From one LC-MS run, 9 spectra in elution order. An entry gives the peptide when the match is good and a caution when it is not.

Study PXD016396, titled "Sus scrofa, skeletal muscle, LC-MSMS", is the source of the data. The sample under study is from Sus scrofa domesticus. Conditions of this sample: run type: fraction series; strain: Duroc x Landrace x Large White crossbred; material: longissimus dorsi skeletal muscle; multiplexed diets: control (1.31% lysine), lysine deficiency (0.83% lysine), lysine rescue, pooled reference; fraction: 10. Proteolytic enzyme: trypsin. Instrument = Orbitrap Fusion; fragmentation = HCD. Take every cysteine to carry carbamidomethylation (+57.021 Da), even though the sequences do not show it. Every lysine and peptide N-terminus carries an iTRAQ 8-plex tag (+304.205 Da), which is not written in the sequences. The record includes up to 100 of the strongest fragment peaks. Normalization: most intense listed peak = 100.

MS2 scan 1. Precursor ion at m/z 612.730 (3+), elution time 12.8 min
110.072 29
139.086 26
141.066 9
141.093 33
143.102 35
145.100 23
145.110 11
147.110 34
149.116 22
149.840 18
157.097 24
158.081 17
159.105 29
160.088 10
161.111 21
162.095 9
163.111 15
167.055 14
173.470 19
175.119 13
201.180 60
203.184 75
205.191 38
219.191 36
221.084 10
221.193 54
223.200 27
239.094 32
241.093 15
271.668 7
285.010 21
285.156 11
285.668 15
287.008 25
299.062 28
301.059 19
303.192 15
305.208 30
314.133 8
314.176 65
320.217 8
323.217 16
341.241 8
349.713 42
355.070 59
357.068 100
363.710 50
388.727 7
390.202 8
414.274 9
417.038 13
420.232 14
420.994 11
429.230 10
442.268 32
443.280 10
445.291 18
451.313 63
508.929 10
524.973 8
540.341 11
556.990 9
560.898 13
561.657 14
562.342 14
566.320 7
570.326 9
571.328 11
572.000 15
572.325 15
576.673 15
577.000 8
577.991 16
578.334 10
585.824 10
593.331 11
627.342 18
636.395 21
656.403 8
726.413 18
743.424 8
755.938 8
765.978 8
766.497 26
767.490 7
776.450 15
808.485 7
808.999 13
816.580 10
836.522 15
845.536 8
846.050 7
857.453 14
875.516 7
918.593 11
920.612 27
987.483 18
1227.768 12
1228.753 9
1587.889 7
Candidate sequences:
1. HQGVRKAK	30%
Annotation:
451.313 → y1
442.268 → b1
570.326 → b2
285.668 → b2++
627.342 → b3
314.176 → b3++
726.413 → b4
363.710 → b4++
414.274 → a1
110.072 → immonium H
305.208 → whole tag

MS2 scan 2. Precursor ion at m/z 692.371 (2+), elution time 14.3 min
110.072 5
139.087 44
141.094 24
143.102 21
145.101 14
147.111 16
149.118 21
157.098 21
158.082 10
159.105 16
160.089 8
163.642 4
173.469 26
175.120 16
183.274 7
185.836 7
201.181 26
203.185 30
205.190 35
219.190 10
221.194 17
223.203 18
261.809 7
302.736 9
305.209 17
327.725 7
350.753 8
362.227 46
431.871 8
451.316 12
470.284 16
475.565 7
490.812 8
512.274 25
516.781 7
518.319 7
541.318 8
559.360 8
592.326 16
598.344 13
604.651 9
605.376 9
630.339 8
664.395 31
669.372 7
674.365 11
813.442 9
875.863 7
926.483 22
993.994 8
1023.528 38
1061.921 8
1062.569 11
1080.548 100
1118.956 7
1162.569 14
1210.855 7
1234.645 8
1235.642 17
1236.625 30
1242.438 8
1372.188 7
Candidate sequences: not identified

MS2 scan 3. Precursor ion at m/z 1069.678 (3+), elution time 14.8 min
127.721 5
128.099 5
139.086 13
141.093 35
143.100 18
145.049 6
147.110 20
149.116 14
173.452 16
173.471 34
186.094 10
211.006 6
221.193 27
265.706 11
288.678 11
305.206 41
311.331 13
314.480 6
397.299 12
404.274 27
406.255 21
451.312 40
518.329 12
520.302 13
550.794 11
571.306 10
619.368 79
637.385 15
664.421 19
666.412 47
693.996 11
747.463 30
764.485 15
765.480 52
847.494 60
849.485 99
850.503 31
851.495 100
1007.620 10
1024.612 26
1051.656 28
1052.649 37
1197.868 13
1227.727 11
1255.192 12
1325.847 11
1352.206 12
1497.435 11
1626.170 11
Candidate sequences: no peptide assigned

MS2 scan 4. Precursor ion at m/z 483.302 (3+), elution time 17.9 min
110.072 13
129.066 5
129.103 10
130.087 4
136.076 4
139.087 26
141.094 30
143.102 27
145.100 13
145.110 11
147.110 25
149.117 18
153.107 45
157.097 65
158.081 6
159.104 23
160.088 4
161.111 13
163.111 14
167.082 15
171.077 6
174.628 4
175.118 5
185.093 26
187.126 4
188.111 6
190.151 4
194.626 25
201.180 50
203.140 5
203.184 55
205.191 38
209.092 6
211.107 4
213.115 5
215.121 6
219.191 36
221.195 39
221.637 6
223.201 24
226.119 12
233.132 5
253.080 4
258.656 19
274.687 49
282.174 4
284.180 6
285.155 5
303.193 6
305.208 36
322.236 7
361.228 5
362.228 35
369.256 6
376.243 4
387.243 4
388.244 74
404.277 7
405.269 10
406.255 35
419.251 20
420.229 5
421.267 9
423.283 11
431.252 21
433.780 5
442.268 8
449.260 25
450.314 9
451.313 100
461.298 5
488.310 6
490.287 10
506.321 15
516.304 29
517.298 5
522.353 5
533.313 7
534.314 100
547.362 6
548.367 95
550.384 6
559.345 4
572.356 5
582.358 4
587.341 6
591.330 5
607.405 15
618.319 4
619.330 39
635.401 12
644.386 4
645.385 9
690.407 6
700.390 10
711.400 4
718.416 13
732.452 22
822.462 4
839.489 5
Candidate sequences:
1. GGPVTPSPK	75%
Annotation:
451.313 → y1
548.367 → y2
274.687 → y2++
635.401 → y3
732.452 → y4
362.228 → b1
419.251 → b2
516.304 → b3
488.310 → a3
305.208 → whole tag

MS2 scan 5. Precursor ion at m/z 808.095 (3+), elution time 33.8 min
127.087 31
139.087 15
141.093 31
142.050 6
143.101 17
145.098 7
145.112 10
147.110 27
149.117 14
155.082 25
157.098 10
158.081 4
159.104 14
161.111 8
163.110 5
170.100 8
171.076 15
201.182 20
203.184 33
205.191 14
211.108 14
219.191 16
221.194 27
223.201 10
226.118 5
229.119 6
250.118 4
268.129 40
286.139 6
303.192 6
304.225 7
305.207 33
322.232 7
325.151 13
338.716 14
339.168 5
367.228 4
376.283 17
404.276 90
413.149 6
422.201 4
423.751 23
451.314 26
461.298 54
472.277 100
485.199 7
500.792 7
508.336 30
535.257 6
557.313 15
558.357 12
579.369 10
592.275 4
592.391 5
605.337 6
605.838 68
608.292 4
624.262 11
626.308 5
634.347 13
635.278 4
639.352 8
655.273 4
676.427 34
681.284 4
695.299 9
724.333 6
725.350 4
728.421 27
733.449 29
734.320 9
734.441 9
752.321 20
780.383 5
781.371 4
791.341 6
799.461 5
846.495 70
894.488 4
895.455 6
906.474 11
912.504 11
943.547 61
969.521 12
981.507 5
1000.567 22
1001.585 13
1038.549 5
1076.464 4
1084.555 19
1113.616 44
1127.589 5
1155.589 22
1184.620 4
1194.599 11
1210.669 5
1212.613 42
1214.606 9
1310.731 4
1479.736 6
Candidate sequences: not identified

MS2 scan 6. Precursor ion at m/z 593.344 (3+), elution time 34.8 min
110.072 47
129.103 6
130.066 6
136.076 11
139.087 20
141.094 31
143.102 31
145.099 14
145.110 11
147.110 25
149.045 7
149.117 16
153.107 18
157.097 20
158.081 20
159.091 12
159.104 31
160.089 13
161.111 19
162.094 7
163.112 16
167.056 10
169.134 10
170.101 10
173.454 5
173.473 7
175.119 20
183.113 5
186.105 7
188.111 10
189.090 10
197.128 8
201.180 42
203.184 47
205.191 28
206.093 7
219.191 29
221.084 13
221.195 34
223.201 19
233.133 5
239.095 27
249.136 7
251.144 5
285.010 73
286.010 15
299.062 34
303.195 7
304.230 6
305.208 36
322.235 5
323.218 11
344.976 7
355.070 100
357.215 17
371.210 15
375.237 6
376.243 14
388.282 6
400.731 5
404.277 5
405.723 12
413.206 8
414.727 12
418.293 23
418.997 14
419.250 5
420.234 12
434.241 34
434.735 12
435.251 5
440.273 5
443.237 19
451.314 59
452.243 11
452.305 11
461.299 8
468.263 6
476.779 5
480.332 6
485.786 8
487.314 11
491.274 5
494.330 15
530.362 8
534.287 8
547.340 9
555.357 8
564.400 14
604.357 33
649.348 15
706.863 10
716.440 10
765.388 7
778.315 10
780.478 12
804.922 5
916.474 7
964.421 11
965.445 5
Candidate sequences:
1. ELGHSGISEIK	90%
Annotation:
451.314 → y1
564.400 → y2
780.478 → y4
547.340 → b2
604.357 → b3
371.210 → b4++
414.727 → b5++
443.237 → b6++
405.723 → b5-H2O++
534.287 → b8-H2O++
110.072 → immonium H

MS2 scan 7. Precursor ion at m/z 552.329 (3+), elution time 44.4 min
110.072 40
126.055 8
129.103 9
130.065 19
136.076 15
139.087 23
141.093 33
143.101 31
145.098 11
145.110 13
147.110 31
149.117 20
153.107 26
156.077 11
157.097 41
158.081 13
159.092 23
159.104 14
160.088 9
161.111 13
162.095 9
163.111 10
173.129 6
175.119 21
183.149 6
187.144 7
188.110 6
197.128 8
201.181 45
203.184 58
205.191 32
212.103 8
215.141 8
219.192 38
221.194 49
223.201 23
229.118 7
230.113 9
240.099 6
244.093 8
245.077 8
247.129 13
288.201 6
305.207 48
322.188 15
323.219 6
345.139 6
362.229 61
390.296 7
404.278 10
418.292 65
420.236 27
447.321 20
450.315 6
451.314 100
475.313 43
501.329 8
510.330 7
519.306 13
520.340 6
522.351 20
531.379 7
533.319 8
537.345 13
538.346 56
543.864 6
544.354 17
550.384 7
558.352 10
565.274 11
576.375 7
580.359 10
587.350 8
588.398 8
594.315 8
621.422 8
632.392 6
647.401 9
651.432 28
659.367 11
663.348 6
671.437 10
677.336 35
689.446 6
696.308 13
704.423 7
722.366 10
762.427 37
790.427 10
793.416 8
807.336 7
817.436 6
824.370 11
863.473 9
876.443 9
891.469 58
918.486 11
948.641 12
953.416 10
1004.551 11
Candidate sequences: unknown

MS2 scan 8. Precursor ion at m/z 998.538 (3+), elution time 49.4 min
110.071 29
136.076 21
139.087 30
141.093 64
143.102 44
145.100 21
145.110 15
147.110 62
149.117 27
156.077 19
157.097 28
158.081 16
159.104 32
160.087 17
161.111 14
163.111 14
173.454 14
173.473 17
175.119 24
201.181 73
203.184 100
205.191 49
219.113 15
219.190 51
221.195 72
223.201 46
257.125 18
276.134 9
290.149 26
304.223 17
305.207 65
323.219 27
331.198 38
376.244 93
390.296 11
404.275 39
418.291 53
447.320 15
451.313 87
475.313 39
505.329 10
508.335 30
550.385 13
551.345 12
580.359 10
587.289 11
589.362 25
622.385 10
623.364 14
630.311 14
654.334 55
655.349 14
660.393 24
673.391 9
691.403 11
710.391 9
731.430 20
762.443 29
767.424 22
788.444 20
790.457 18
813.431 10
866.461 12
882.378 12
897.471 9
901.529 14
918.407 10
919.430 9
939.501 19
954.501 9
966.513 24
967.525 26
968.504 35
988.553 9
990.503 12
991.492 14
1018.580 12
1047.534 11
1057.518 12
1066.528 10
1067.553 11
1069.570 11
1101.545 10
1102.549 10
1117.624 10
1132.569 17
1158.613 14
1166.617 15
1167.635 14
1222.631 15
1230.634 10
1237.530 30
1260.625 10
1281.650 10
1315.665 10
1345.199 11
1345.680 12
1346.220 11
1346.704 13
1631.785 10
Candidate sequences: unassigned

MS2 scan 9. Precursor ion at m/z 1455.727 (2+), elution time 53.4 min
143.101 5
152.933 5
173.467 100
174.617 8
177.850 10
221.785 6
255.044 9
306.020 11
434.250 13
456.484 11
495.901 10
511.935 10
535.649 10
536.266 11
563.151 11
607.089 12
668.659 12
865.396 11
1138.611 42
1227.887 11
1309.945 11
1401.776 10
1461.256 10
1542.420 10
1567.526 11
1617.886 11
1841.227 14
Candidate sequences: none found